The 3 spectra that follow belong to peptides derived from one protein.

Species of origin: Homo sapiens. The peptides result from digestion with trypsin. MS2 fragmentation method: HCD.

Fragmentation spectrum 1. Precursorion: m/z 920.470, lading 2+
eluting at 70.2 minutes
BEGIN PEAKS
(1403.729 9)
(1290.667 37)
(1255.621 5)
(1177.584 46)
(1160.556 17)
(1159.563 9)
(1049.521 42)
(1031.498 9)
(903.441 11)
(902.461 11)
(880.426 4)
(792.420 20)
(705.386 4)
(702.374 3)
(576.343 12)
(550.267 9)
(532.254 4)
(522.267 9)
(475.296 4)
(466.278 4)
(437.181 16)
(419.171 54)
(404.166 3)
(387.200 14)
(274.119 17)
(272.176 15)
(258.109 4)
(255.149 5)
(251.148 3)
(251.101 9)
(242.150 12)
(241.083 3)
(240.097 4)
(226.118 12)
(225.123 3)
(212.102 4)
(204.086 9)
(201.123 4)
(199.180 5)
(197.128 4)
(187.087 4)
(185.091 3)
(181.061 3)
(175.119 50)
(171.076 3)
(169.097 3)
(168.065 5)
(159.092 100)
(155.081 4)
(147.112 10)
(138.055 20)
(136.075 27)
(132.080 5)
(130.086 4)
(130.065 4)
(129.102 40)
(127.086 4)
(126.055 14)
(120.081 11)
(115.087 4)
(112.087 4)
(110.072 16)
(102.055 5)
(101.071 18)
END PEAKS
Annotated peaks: 159.092 is immonium W | 419.171 is b3-H2O | 175.119 is y1 | 1177.584 is y10 | 1049.521 is y9 | 1290.667 is y11 | 136.075 is immonium Y | 792.420 is y7 | 101.071 is immonium Q | 1160.556 is y10-NH3 | 274.119 is int(SW) | 437.181 is b3 | 387.200 is int(SWL) | 242.150 is int(LQ) | 576.343 is y5 | 902.461 is y8-H2O | 550.267 is b4 | 1403.729 is y12 | 1159.563 is y10-H2O | 251.101 is b2 | 522.267 is a4 | 102.055 is immonium E | 532.254 is b4-H2O | 258.109 is int(QE) | 112.087 is immonium R-NH3 | 475.296 is y4 | 705.386 is y6 | 240.097 is int(QE-H2O) | 702.374 is y12(2+)
Leading candidate: YSWLLQEQSETATKR [99%]

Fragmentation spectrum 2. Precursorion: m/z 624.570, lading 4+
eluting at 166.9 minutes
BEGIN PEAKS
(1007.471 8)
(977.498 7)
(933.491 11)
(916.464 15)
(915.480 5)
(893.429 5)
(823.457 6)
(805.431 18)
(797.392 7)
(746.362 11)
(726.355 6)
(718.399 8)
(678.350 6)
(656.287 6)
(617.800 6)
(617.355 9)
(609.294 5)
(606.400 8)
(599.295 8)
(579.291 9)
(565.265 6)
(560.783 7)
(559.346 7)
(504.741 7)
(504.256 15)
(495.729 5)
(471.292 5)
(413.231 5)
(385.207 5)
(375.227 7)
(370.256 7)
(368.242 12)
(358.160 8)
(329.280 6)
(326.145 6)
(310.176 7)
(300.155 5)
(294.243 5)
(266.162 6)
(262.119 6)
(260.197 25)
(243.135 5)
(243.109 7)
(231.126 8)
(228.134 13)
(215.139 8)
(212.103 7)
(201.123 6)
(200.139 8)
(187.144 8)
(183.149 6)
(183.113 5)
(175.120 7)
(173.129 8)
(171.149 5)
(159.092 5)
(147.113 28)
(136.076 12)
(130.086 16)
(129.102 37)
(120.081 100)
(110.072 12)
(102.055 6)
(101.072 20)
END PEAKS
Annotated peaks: 120.081 is immonium F | 129.102 is y1-H2O | 147.113 is y1 | 260.197 is y2 | 101.072 is immonium Q | 805.431 is y7 | 130.086 is y1-NH3 | 916.464 is y8-NH3 | 228.134 is int(NL) | 110.072 is immonium H | 933.491 is y8 | 746.362 is b6 | 617.355 is y5 | 200.139 is int(NL-CO) | 215.139 is int(TI) | 358.160 is int(IED) | 718.399 is y6 | 1007.471 is b8 | 187.144 is int(TI-CO) | 599.295 is b5 | 173.129 is int(TV-CO) | 375.227 is y3 | 560.783 is b9(2+) | 243.109 is int(NQ) | 201.123 is int(TV) | 262.119 is int(FN) | 102.055 is immonium E | 266.162 is b2 | 617.800 is b10(2+) | 893.429 is b7 | 183.113 is int(TV-H2O) | 243.135 is int(IE) | 915.480 is y8-H2O | 609.294 is b10-NH3(2+) | 413.231 is b3 | 495.729 is b8-NH3(2+)
Leading candidate: KHFGEFFNLNQTVQSTIEDIK [99%]

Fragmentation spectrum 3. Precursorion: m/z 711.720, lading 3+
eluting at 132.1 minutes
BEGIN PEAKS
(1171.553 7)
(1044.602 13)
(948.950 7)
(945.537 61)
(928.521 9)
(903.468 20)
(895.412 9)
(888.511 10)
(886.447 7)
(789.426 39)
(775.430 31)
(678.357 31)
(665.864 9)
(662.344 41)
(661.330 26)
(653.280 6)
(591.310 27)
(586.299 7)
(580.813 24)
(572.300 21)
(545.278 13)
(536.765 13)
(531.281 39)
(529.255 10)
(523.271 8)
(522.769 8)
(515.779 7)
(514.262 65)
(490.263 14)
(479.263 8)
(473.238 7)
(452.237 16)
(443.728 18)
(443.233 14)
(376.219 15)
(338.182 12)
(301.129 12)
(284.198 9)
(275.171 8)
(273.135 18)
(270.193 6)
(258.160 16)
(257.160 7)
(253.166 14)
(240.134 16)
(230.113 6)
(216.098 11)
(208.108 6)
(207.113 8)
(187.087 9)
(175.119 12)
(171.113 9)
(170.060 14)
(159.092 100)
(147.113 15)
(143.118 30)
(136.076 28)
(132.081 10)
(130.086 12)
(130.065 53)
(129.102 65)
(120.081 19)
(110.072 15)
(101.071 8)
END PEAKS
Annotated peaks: 159.092 is immonium W | 129.102 is y1-H2O | 514.262 is b4 | 945.537 is y9 | 662.344 is y6 | 789.426 is b6 | 775.430 is y7 | 143.118 is int(GI-CO) | 591.310 is y5 | 661.330 is b5 | 903.468 is b7 | 120.081 is immonium F | 443.728 is b7-NH3(2+) | 273.135 is int(NW-CO) | 452.237 is b7(2+) | 376.219 is y3 | 147.113 is y1 | 443.233 is b7-H2O(2+) | 253.166 is b2-NH3 | 490.263 is y4 | 1044.602 is y10 | 545.278 is b8(2+) | 536.765 is b8-NH3(2+) | 301.129 is int(NW) | 130.086 is y1-NH3 | 216.098 is int(TN) | 888.511 is y8 | 171.113 is int(GI) | 284.198 is int(GIL) | 101.071 is immonium Q | 275.171 is y2 | 257.160 is y2-H2O | 886.447 is b7-NH3 | 586.299 is b9-NH3(2+) | 473.238 is y4-NH3 | 270.193 is b2 | 230.113 is int(TQ)
Leading candidate: IREDFKNWVGILATNTQK [99%]

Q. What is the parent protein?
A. Interferon-induced GTP-binding protein Mx2 (MX2, P20592).

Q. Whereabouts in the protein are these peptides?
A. IREDFKNWVGILATNTQK (454-471), KHFGEFFNLNQTVQSTIEDIK (537-557), YSWLLQEQSETATKR (675-689).

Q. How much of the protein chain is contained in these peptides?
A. They account for 54 of the protein's 715 residues (8%).